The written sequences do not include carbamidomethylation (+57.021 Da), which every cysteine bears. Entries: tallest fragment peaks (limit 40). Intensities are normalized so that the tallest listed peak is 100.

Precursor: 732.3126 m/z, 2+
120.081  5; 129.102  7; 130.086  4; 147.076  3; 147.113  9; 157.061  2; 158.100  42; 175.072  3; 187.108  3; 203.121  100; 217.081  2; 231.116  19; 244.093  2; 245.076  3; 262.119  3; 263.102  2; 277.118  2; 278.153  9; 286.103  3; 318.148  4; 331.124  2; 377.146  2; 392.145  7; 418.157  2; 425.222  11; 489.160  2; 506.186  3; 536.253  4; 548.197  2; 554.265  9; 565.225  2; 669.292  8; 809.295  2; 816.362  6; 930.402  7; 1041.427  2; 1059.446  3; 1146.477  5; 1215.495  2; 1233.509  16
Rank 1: MVSSENFDEFMK, very high, 99%
Error: -0.1 ppm
Bond coverage: 10 of 11
Protein: Fatty acid-binding protein, muscle (LOC118274906, A0A9R0DTL1)
Location: 10-21
Observed mass: 1462.611 Da
Identified fragments: {"120.081": "Imm-F", "129.102": "y1-H2O", "130.086": "y1-NH3", "147.076": "internal-SS-CO", "147.113": "y1", "157.061": "internal-SS-H2O", "175.072": "internal-SS", "187.108": "internal-VS", "203.121": "a2", "217.081": "internal-SE", "231.116": "b2", "244.093": "internal-EN", "245.076": "internal-DE", "262.119": "internal-NF", "263.102": "internal-FD", "277.118": "internal-EF", "278.153": "y2", "318.148": "b3", "331.124": "internal-SEN", "377.146": "internal-NFD", "392.145": "internal-FDE", "418.157": "internal-SSEN", "425.222": "y3", "506.186": "internal-ENFD", "536.253": "y4-H2O", "554.265": "y4", "565.225": "y9-NH3(2+)", "669.292": "y5", "816.362": "y6", "930.402": "y7", "1041.427": "y8-H2O", "1059.446": "y8", "1146.477": "y9", "1215.495": "y10-H2O", "1233.509": "y10"}

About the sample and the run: The study's record names Spodoptera frugiperda and Trichoplusia ni. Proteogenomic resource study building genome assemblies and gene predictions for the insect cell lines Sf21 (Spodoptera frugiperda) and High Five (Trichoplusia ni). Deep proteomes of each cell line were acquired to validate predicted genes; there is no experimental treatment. Sample details: strain: Sf21; material: cells; extract: tryptic peptides, high pH reversed-phase prefractionated; method: MaxQuant Andromeda peak list, HCD FTMS. The peptides result from digestion with trypsin. Fragments with a clear isotope pattern were recalculated as singly charged ions.